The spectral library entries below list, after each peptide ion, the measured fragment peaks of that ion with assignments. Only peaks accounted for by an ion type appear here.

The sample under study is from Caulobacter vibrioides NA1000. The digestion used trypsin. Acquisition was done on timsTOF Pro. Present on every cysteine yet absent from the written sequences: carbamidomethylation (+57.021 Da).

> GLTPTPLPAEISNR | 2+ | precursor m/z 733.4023
(376.194 4) "y3"
(452.246 4) "b5-H2O"
(498.778 14) "y9²⁺"
(549.306 3) "y10²⁺"
(588.824 10) "y11-H2O²⁺"
(639.346 7) "y12-H2O²⁺"
(680.397 3) "b7"
(695.886 3) "y13-H2O²⁺"
(769.387 3) "y7-NH3"
(786.410 41) "y7"
(996.551 48) "y9"
(1177.651 7) "b12"
(1194.645 100) "y11"
(1295.689 57) "y12"
Confidence: 99%